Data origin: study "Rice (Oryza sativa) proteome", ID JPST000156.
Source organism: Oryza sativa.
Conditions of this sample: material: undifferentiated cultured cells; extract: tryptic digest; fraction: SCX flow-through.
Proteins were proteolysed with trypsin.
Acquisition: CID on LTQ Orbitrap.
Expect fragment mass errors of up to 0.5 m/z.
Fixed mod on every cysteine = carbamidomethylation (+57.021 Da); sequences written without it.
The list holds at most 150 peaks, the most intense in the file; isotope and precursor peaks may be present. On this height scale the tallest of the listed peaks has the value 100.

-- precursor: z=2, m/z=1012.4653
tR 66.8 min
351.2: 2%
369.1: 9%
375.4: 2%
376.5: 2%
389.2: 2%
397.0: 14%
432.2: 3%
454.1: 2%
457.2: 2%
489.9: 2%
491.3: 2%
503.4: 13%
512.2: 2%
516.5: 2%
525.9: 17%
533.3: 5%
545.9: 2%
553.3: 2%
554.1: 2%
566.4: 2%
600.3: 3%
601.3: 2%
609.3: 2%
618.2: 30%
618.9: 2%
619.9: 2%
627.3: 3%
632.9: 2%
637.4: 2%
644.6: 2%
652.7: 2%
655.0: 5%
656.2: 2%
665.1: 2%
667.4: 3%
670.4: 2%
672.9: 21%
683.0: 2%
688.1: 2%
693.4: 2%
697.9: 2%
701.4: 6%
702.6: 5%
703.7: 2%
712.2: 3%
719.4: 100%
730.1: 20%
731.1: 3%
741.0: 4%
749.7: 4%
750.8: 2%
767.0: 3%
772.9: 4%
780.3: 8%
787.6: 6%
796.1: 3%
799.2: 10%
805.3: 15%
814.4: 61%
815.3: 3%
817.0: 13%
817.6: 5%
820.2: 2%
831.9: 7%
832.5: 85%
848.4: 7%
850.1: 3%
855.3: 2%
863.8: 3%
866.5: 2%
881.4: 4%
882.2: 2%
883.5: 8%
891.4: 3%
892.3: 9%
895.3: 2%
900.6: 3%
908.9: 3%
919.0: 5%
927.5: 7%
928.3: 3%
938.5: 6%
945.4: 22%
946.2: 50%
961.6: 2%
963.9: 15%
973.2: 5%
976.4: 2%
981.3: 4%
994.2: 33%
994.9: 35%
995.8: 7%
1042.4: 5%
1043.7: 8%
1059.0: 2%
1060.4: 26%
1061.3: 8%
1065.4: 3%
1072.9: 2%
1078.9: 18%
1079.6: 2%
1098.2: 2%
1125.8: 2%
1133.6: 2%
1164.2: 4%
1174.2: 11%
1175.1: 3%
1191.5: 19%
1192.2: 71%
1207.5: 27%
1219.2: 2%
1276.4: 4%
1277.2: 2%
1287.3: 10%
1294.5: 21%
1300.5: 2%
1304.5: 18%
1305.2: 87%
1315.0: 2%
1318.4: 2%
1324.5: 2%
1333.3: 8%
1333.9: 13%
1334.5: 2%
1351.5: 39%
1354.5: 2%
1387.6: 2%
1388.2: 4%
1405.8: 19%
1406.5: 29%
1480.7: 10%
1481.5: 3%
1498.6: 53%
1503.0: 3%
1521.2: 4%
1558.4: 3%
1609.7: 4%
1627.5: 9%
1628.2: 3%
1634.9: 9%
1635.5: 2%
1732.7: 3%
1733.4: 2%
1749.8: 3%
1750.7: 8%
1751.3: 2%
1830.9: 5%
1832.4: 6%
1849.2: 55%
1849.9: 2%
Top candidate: [Gln->pyro-Glu]-QEGVEFGSFDILTDNDVR, secure, 99%
Modified residues: cyclisation to pyroglutamate on the N-terminus
Formula: C88H130N22O33
Calculated mass: 2022.9171 Da
Precursor error: -0.5 ppm
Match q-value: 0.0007
Order not fixed by the main ion series: Q1-E2, N15-D16, V17-R18
Matched peaks: 503.4: y4, 618.2: y5, 719.4: y6, 832.5: y7, 945.4: y8, 1060.4: y9, 1207.5: y10, 1294.5: y11, 1351.5: y12, 1498.6: y13, 1627.5: y14, 814.4: y14++, 863.8: y15++, 892.3: y16++, 397.0: b4, 525.9: b5, 672.9: b6, 730.1: b7, 817.0: b8, 1192.2: b11, 1305.2: b12, 1406.5: b13, 1750.7: b16, 1042.4: y9-H2O, 1276.4: y11-H2O, 1480.7: y13-H2O, 1609.7: y14-H2O, 805.3: y14-H2O++, 883.5: y16-H2O++, 712.2: b7-H2O, 799.2: b8-H2O, 946.2: b9-H2O, 1287.3: b12-H2O, 1732.7: b16-H2O, 369.1: a4, 731.1: b7 iso1